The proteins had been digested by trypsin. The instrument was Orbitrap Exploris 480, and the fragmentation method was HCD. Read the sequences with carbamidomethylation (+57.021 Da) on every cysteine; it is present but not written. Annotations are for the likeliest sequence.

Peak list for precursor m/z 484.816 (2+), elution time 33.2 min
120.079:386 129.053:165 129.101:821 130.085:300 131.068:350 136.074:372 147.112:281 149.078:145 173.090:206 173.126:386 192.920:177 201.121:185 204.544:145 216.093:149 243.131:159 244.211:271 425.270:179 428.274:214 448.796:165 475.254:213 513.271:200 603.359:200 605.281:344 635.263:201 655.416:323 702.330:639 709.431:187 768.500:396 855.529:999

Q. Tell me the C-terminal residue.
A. K, that is, lysine.

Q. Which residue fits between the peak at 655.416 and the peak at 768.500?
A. The residue matching the gap of 113.084 is leucine or isoleucine (L/I), residue mass 113.084.

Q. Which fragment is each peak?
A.
m/z 147.112: y1 +K
m/z 655.416: y6
m/z 768.500: y7 +L
m/z 855.529: y8 +S
m/z 428.274: y8^2
m/z 201.121: b2 +IS
m/z 709.431: b7
m/z 129.101: y1-H2O
m/z 130.085: y1-NH3
m/z 173.126: a2

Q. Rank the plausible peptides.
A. ISLARPALK
Assignment confidence: 0.99

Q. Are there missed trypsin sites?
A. It has none.

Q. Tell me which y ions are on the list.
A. y1, y6, y7 and y8.

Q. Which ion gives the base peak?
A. The ion y8 gives the peak at m/z 855.529; it corresponds to the last 8 residues (SLARPALK), charge 1+.

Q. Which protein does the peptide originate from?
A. Isoleucine--tRNA ligase, cytoplasmic (At4g10320, F4JLM5), residues 1106 to 1114 (not unique: other genes encoding it, 4).